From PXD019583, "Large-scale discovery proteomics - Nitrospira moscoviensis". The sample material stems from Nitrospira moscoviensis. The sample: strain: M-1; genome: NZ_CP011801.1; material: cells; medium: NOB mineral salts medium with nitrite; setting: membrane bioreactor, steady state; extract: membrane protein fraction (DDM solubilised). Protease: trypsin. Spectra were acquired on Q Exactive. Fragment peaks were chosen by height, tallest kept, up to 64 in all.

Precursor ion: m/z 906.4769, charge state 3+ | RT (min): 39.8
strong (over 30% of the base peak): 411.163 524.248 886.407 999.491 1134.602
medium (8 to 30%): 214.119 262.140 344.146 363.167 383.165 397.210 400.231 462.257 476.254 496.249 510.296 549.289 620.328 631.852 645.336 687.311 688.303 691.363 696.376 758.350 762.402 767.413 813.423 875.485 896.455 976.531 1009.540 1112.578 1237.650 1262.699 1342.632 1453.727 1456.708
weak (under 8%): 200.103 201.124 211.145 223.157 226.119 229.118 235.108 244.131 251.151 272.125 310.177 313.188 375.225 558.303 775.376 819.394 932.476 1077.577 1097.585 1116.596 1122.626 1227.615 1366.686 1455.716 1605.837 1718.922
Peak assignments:
  262.140 y2
  375.225 y3
  462.257 y4
  549.289 y5
  620.328 y6
  691.363 y7
  762.402 y8
  875.485 y9
  976.531 y10
  1077.577 y11
  1134.602 y12
  1262.699 y13
  631.852 y13++
  1605.837 y16
  1718.922 y17
  1097.585 y21++
  411.163 b4
  524.248 b5
  687.311 b6
  758.350 b7
  886.407 b8
  999.491 b9
  1112.578 b10
  1342.632 b12
  1455.716 b13
  244.131 y2-H2O
  1116.596 y12-H2O
  383.165 a4
  496.249 a5
  200.103 internal AQ
  201.124 internal SL
  214.119 internal AAA
  223.157 internal HI-CO
  229.118 internal ID
  235.108 internal YA
  251.151 internal HI
  313.188 internal AQI
  344.146 internal IDD
  363.167 internal YAQ
  476.254 internal IYAQ
  1456.708 b13 iso1
Likeliest peptide: (fo)-SSAHIYAQIIDDIKGTTLAAASSLDK
Est. probability: 80%
Competing matches: something else 20%